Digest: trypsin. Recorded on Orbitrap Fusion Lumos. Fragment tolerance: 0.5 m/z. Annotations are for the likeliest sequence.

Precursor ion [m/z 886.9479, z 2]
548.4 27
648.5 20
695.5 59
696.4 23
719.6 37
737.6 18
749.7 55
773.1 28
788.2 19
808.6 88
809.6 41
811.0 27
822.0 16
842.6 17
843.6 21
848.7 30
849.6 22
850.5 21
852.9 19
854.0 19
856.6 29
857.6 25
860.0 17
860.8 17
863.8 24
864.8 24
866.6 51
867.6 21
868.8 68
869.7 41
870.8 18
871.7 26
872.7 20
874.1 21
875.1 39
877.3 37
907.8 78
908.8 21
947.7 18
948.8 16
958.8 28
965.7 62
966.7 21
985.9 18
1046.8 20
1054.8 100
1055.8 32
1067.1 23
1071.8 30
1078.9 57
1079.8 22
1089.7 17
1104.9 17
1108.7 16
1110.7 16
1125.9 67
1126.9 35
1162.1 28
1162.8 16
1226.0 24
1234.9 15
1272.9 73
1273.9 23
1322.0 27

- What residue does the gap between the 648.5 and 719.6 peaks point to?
  Gap: 71.1 | Match: alanine (A) | Residue mass: 71.0

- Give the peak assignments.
  548.4 y5, 695.5 y6, 808.6 y7, 907.8 y8, 1054.8 y9, 1125.9 y10, 1272.9 y11, 773.1 y14(2+), 648.5 b6, 719.6 b7, 866.6 b8, 965.7 b9, 1078.9 b10, 1226.0 b11, 947.7 b9-H2O, 696.4 y6+i, 809.6 y7+i, 867.6 b8+i, 908.8 y8+i, 966.7 b9+i, 1055.8 y9+i, 1079.8 b10+i, 1126.9 y10+i, 1273.9 y11+i

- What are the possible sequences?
    DLSGQFAFVLFDNATK (prob. 99%)

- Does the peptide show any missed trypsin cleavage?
  Count: 0.

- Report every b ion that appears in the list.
  b6, b7, b8, b9, b10 and b11.

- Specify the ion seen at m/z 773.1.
  What appears at m/z 773.1 is y14(2+), namely the last 14 residues (SGQFAFVLFDNATK), charge 2+.